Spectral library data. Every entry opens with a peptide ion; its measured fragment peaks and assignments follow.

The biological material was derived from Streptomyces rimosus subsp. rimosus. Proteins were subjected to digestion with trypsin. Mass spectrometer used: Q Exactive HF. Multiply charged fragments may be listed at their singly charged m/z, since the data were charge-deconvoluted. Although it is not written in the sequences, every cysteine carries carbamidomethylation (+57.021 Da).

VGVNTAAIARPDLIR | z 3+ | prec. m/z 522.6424
peak 110.072 / 9; peak 116.071 / 2; peak 120.081 / 10; peak 129.103 / 14 a2; peak 136.076 / 4;
peak 147.112 / 3; peak 155.082 / 4 TA-18 internal; peak 157.098 / 14 b2; peak 157.133 / 2; peak 158.092 / 3 y1-17;
peak 166.085 / 2; peak 169.097 / 2; peak 169.133 / 3; peak 173.092 / 17 TA internal; peak 173.128 / 3;
peak 175.120 / 31 y1; peak 185.165 / 7; peak 189.087 / 6; peak 191.093 / 4; peak 197.128 / 3;
peak 199.107 / 3; peak 201.087 / 16; peak 201.124 / 8; peak 207.112 / 2; peak 209.139 / 3;
peak 213.160 / 4; peak 214.118 / 4 VN internal; peak 215.139 / 3; peak 216.098 / 3 NT internal; peak 217.083 / 19;
peak 237.136 / 5; peak 246.156 / 3; peak 256.165 / 3 b3; peak 271.140 / 2 GVN internal; peak 297.156 / 2;
peak 330.166 / 11; peak 401.288 / 18 y3; peak 403.232 / 4; peak 474.272 / 3; peak 532.276 / 7;
peak 545.303 / 7; peak 580.327 / 4; peak 613.372 / 5 y5; peak 616.343 / 25; peak 645.356 / 9;
peak 658.336 / 2; peak 715.412 / 17; peak 732.390 / 34; peak 823.478 / 8 y7-17; peak 828.498 / 6;
peak 845.473 / 20; peak 910.485 / 5; peak 953.590 / 5 y8; peak 1007.600 / 3 y9-17; peak 1024.630 / 15 y9;
peak 1066.567 / 5; peak 1095.668 / 26 y10; peak 1196.715 / 29 y11; peak 1292.738 / 20 y12-18; peak 1310.756 / 82 y12;
peak 1321.728 / 3; peak 1409.826 / 19 y13; peak 1449.827 / 14 y14-17; peak 1466.846 / 100 y14
Confidence: 0.99

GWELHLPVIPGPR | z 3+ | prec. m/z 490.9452
peak 102.056 / 11 imm. E; peak 104.053 / 7; peak 110.072 / 34 imm. H; peak 112.087 / 5 imm. R-17; peak 115.087 / 8;
peak 119.082 / 8; peak 120.081 / 60; peak 129.103 / 20; peak 130.066 / 8; peak 130.086 / 4;
peak 132.081 / 6; peak 136.076 / 26; peak 143.119 / 11; peak 147.113 / 12; peak 155.082 / 8;
peak 156.077 / 4; peak 157.097 / 4; peak 157.134 / 4; peak 158.092 / 7 y1-17; peak 159.092 / 24 imm. W;
peak 169.098 / 5; peak 169.133 / 7; peak 171.113 / 7; peak 173.128 / 6; peak 175.120 / 39 y1;
peak 183.113 / 4; peak 183.150 / 9; peak 185.129 / 4; peak 185.165 / 5; peak 187.087 / 8;
peak 191.083 / 10; peak 197.129 / 8; peak 201.124 / 8; peak 211.144 / 4; peak 212.103 / 4;
peak 213.087 / 6; peak 213.628 / 16 y4^2; peak 216.114 / 6 a2; peak 230.114 / 100; peak 233.166 / 9;
peak 235.109 / 5; peak 244.108 / 4 b2; peak 245.130 / 5; peak 246.156 / 9; peak 251.151 / 9;
peak 255.144 / 5 y2-17; peak 263.103 / 6; peak 263.139 / 5; peak 272.172 / 6 y2; peak 326.173 / 7;
peak 329.192 / 8 y3; peak 360.157 / 4; peak 375.200 / 10; peak 377.183 / 25; peak 380.194 / 10 ELH internal;
peak 409.219 / 8 y4-17; peak 426.247 / 73 y4; peak 473.240 / 9; peak 589.293 / 4; peak 623.293 / 10 b5;
peak 708.387 / 5 a6; peak 735.454 / 13 y7; peak 736.368 / 16 b6; peak 932.493 / 5 b8
Confidence: 0.99

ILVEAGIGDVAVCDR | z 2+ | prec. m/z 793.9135
peak 110.072 / 18; peak 120.081 / 11; peak 129.103 / 8; peak 136.076 / 27; peak 159.077 / 17;
peak 169.098 / 7; peak 175.119 / 37 y1; peak 185.165 / 8 LV-28 internal; peak 187.072 / 25; peak 197.129 / 10;
peak 199.181 / 45 a2; peak 201.124 / 13 VE-28 internal; peak 213.160 / 10 LV internal; peak 214.155 / 22; peak 219.150 / 14;
peak 227.176 / 75 b2; peak 229.119 / 19 VE internal; peak 242.151 / 12 AGI internal; peak 247.145 / 18; peak 249.160 / 8;
peak 267.117 / 11; peak 300.156 / 10 VEA internal; peak 314.171 / 8; peak 316.151 / 9; peak 318.113 / 7;
peak 326.244 / 13 b3; peak 342.202 / 11 LVE internal; peak 361.199 / 13; peak 413.241 / 9 LVEA internal; peak 431.178 / 9;
peak 450.178 / 14 y3; peak 470.264 / 7; peak 490.242 / 10; peak 549.246 / 9 y4; peak 583.348 / 8 b6;
peak 620.283 / 22 y5; peak 687.409 / 8; peak 719.353 / 38 y6; peak 747.344 / 11; peak 834.380 / 15 y7;
peak 876.385 / 11; peak 891.400 / 100 y8; peak 900.419 / 10; peak 929.544 / 13; peak 947.424 / 22;
peak 1004.485 / 21 y9; peak 1043.578 / 18; peak 1061.507 / 75 y10; peak 1078.444 / 10; peak 1084.480 / 19;
peak 1115.619 / 8; peak 1132.544 / 55 y11; peak 1158.609 / 17; peak 1185.528 / 10; peak 1212.660 / 49;
peak 1241.511 / 15; peak 1243.577 / 10 y12-18; peak 1261.586 / 47 y12; peak 1299.693 / 15; peak 1344.711 / 11;
peak 1353.622 / 96; peak 1360.659 / 30 y13; peak 1466.702 / 8; peak 1568.818 / 7
Confidence: 0.99